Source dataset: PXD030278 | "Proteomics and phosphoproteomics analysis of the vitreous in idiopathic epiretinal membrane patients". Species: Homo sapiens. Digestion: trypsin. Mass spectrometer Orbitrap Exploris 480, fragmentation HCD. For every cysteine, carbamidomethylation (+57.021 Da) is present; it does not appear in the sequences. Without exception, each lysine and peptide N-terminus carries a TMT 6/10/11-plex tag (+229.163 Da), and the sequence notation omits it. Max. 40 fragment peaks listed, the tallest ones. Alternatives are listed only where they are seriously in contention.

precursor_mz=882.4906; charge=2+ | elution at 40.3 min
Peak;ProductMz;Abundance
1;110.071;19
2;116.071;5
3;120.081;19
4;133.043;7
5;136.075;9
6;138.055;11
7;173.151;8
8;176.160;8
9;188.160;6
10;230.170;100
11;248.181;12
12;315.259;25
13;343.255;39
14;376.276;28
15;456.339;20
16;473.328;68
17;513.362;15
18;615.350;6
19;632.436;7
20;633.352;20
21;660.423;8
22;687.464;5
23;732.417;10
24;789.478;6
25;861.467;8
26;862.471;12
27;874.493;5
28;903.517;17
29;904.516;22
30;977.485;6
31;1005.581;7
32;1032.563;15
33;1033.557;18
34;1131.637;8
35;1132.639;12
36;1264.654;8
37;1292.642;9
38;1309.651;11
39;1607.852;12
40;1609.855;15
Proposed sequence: LLGFQDEVCPK (very strong, 99%)
PTMs: only the fixed ones; Theoretical neutral mass: 1762.9693 Da; Explained intensity: 68%; Bond coverage: 9 of 10; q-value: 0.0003; Source protein: Follistatin-related protein 5 (FSTL5, Q8N475); Residues: 482-492; Species: Homo sapiens; Measured neutral mass: 1762.967 Da; Residues whose order the peaks leave open: Q5-D6
Ions assigned: 120.081 -> immonium F | 133.043 -> immonium C(cam) | 230.170 -> whole tag | 315.259 -> a1 | 343.255 -> b1 | 376.276 -> y1 | 456.339 -> b2 | 473.328 -> y2 | 513.362 -> b3 | 615.350 -> y3-H2O | 632.436 -> a4 | 633.352 -> y3 | 660.423 -> b4 | 732.417 -> y4 | 861.467 -> y5 | 903.517 -> b6 | 1032.563 -> b7 | 1033.557 -> b7 13C | 1131.637 -> b8